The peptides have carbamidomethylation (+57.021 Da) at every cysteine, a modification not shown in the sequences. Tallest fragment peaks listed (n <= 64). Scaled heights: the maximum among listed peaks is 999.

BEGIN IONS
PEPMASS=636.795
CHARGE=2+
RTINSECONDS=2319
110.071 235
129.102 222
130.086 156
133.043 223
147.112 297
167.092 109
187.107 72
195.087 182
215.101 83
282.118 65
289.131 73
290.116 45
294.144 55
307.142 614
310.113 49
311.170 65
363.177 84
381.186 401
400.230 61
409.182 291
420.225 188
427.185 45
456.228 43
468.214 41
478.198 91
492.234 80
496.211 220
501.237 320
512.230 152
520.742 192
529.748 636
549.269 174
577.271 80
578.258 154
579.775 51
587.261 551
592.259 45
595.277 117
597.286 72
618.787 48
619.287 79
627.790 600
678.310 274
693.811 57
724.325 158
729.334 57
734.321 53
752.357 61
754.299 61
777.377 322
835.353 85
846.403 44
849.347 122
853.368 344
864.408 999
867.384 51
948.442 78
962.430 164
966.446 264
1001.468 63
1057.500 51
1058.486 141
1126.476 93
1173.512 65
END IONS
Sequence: VDGHSVEELCK
Confidence in the match: very high
Chemical formula: C52H85N15O20S
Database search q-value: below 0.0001
Taxon: Homo sapiens
Order not fixed by the main ion series: none
Matched peaks:
m/z 110.07: Imm-H
m/z 129.10: y1-H2O
m/z 130.09: y1-NH3
m/z 133.04: Imm-C(cam)
m/z 147.11: y1
m/z 167.09: int GH-CO
m/z 187.11: a2
m/z 195.09: int GH
m/z 215.10: b2
m/z 282.12: int GHS
m/z 289.13: y2-H2O
m/z 290.12: y2-NH3
m/z 307.14: y2
m/z 310.11: int DGH
m/z 381.19: a4
m/z 409.18: b4
m/z 420.23: y3
m/z 427.19: b8²⁺
m/z 478.20: b5-H2O
m/z 492.23: y8-H2O²⁺
m/z 496.21: b5
m/z 501.24: y8²⁺
m/z 520.74: y9-H2O²⁺
m/z 529.75: y9²⁺
m/z 549.27: y4
m/z 577.27: b6-H2O
m/z 578.26: y10-H2O²⁺
m/z 587.26: y10²⁺
m/z 595.28: b6
m/z 627.79: parent-H2O²⁺
m/z 678.31: y5
m/z 724.33: b7
m/z 777.38: y6
m/z 835.35: b8-H2O
m/z 846.40: y7-H2O
m/z 853.37: b8
m/z 864.41: y7
m/z 948.44: b9-H2O
m/z 966.45: b9
m/z 1001.47: y8
m/z 1058.49: y9
m/z 1126.48: b10
m/z 1173.51: y10

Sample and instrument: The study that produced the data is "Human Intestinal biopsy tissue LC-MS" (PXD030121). The sample analysed here came from Homo sapiens. Digestion of the proteins employed trypsin. For these measurements the instrument was Orbitrap Exploris 480 and fragmentation was done by HCD.